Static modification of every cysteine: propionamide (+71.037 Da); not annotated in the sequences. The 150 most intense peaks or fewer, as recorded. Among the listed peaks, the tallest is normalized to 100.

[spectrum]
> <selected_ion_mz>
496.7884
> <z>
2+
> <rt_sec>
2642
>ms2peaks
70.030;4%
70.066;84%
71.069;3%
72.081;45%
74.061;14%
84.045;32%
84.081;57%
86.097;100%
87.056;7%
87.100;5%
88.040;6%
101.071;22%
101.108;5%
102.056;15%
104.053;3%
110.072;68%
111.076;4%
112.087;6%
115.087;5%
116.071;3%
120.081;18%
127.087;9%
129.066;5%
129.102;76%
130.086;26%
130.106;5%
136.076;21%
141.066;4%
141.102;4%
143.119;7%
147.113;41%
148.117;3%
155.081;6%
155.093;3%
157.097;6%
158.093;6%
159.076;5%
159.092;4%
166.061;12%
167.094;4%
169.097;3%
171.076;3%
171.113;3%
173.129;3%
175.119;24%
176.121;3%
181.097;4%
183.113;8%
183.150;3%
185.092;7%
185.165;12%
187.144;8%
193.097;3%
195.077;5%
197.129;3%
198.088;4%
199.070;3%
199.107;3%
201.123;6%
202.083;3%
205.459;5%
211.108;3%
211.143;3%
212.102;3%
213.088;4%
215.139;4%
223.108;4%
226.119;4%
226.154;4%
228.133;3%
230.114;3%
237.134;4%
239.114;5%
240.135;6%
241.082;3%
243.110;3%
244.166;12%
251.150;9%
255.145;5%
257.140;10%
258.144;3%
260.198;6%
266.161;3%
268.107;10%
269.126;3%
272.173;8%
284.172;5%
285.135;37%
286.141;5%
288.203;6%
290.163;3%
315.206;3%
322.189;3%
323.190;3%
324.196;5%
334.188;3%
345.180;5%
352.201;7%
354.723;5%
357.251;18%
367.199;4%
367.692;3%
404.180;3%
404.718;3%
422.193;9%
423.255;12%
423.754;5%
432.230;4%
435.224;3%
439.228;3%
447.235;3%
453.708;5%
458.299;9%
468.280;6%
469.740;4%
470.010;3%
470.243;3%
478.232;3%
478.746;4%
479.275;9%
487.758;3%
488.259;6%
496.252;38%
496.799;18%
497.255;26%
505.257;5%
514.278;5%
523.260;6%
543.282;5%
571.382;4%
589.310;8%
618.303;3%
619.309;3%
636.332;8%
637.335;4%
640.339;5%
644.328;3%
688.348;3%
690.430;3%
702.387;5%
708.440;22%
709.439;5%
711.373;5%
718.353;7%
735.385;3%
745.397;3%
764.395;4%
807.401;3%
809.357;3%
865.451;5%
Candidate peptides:
1. FHHLTPLK [almost certain]
Share of listed intensity explained: 52%
Bond coverage: 7 of 7
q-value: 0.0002
Protein: YEATS domain-containing protein 2 (YEATS2, Q9ULM3)
Organism: Homo sapiens
Order not shown by the fragments: none
Fragment ions:
| m/z | ion |
|---|---|
| 86.097 | immonium L/I |
| 70.066 | immonium P |
| 129.102 | y1-H2O |
| 110.072 | immonium H |
| 84.081 | immonium K-NH3 |
| 147.113 | y1 |
| 285.135 | b2 |
| 130.086 | y1-NH3 |
| 708.440 | y6 |
| 120.081 | immonium F |
| 357.251 | y3 |
| 74.061 | immonium T |
| 423.255 | y7^2 |
| 257.140 | a2 |
| 458.299 | y4 |
| 422.193 | b3 |
| 251.150 | HL internal |
| 636.332 | b5 |
| 187.144 | LT-CO internal |
| 352.201 | HLT internal |
| 260.198 | y2 |
| 709.439 | y6 M+1 |
| 101.108 | immonium K |
| 354.723 | y6^2 |
| 87.100 | immonium L/I M+1 |
| 423.754 | y7^2 M+1 |
| 286.141 | b2 M+1 |
| 130.106 | y1-H2O M+1 |
| 215.139 | LT internal |
| 637.335 | b5 M+1 |
| 111.076 | immonium H M+1 |
| 367.199 | b6^2 |
| 181.097 | TP-H2O internal |
| 571.382 | y5 |
| 404.180 | b3-H2O |
| 197.129 | LT-H2O internal |
| 171.113 | TP-CO internal |
| 183.150 | PL-CO internal |
| 258.144 | a2 M+1 |
| 211.143 | PL internal |
| 199.107 | TP internal |
| 334.188 | HLT-H2O internal |
| 148.117 | y1 M+1 |
| 71.069 | immonium P M+1 |
| 690.430 | y6-H2O |

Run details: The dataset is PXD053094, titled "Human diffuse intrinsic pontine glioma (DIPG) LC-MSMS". Organism of origin: Homo sapiens. Sample conditions: material: anti-Flag immunoprecipitate from whole-cell lysate; extract: Flag affinity pull-down, SDS-PAGE gel bands. Enzyme used for proteolysis: trypsin. Mass spectrometer Q Exactive HF, fragmentation HCD.